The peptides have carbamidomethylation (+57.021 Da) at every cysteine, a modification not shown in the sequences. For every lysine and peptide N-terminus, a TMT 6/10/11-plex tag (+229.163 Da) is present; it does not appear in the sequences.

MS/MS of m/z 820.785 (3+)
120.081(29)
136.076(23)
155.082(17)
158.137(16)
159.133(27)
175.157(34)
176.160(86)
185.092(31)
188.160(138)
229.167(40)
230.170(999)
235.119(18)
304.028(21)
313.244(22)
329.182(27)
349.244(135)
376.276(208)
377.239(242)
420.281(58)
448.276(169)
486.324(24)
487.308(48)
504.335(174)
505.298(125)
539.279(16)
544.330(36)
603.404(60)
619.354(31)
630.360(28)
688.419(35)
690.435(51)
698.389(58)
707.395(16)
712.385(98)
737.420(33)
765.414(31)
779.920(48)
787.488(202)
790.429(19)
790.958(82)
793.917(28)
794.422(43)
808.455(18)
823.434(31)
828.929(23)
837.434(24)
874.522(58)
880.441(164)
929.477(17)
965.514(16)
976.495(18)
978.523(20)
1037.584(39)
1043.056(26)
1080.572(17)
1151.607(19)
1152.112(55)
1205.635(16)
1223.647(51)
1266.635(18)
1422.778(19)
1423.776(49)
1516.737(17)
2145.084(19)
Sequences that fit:
#1 FAGPYDKGEYSPSVQK	near certain, 99%
Modified residues: only the fixed ones; Formula: C105[13C]12H177N22[15N]3O32; Matched intensity: 79%; Bond coverage: 13 of 15; Source protein: Uricase (Uox, P25688); Location: 221-236; Taxon: Mus musculus; Neutral mass: 2459.333 Da; Residues whose order the peaks leave open: P4-Y5, G8-E9
Fragment ions:
- 376.276: y1
- 504.335: y2
- 603.404: y3
- 690.435: y4
- 787.488: y5
- 874.522: y6
- 1037.584: y7
- 1223.647: y9
- 790.958: y10++
- 978.523: y13++
- 377.239: b1
- 448.276: b2
- 505.298: b3
- 765.414: b5
- 880.441: b6
- 619.354: b7++
- 1423.776: b9
- 712.385: b9++
- 793.917: b10++
- 837.434: b11++
- 929.477: b13++
- 486.324: y2-H2O
- 487.308: y2-NH3
- 1205.635: y9-H2O
- 349.244: a1
- 420.281: a2
- 737.420: a5
- 155.082: internal GP
- 185.092: internal SP
- 544.330: internal KGE
- 707.395: internal KGEY
- 790.429: internal PYDKG
- 120.081: imm F
- 136.076: imm Y
- 230.170: whole tag
- 794.422: b10++ isotope

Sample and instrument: The material is from Mus musculus. Sample details: material: liver. Protease for the digest: trypsin. Run on Q Exactive HF.